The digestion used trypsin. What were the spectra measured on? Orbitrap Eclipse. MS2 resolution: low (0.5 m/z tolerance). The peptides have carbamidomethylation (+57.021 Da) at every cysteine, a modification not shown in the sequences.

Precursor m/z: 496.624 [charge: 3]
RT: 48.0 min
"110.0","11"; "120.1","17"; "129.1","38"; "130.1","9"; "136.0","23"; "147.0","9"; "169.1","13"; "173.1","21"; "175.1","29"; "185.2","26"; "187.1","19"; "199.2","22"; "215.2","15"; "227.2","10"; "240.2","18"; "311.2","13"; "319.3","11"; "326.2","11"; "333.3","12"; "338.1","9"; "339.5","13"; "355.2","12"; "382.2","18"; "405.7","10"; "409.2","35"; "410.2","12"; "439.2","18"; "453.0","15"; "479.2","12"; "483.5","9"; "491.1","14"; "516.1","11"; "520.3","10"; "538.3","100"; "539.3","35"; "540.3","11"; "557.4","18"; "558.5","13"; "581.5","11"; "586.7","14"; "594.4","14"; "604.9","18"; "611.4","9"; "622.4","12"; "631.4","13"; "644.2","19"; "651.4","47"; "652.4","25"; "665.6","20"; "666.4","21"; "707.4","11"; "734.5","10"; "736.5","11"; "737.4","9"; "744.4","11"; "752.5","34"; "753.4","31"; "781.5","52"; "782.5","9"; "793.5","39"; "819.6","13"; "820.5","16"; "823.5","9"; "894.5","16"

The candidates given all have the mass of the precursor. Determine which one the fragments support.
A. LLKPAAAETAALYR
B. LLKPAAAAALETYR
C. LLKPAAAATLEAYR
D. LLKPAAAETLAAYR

The answer is LLKPAAAATLEAYR, option C. Ion matches (b and y): 11 for A, 14 for B, 18 for C and 14 for D.

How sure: firm, 99%
What each peak is: imm Y 136.0, y1 175.1, a2 199.2, b2 227.2, y5++ 326.2, b7++ 333.3, b3 355.2, y3 409.2, y3 iso1 410.2, y9++ 483.5, y4-H2O 520.3, y4 538.3, y4 iso1 539.3, b6 594.4, y12++ 631.4, y5 651.4, y5 iso1 652.4, b7 665.6, b8 736.5, y6 752.5, b9-H2O 819.6, y7 823.5, y8 894.5